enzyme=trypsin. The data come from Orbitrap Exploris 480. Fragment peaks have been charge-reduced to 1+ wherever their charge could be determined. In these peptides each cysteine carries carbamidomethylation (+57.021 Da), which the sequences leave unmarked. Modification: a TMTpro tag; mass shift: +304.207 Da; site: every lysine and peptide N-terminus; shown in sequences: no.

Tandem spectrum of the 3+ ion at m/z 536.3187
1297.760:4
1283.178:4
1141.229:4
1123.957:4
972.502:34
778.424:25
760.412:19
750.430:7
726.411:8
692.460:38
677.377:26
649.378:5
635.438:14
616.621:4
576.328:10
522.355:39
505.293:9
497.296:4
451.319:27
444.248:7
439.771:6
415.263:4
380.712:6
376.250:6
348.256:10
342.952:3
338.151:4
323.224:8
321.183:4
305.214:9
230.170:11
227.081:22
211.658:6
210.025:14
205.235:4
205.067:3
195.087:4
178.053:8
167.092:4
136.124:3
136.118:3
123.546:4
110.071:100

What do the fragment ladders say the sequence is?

The precursor at m/z 536.3187, charge 3+, has a neutral mass of 1605.934 Da.

The y series is read from the C-terminus and starts from water plus a proton (19.018):
y1 451.319: +432.301 = K(+304.21)
y2 522.355: +71.036 = A
y3 635.438: +113.083 = L/I
y4 692.460: +57.022 = G
Taking the last y ion from MH+ leaves 914.48 = a gap that this step does not resolve

The b series is read from the N-terminus and starts from a proton (1.007):
b1 376.250: +375.243 = A with the terminal +304.21
b2 505.293: +129.043 = E
b3 576.328: +71.035 = A
b4 677.377: +101.049 = T
b5 778.424: +101.047 = T
b7 972.502: +194.078 = a gap that fits G + H (order open)
From the final b ion to the full peptide (MH+, water subtracted): 616.43 = a gap that this step does not resolve

Given the precursor mass, the b ion at 778.424 and the y ion at 692.460 break bonds that are 137.06 apart: H

With a calculated mass of 1605.934 Da, AEATTHGIAK is the matched peptide. The ladders do not distinguish L from I.

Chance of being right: 99%
Interpreted peaks: 451.319: y1; 522.355: y2; 635.438: y3; 692.460: y4; 415.263: y5++; 376.250: b1; 505.293: b2; 576.328: b3; 677.377: b4; 778.424: b5; 972.502: b7; 760.412: b5-H2O; 348.256: a1; 649.378: a4; 750.430: a5; 167.092: internal HG-CO; 195.087: internal HG; 110.071: immonium H; 305.214: tag ion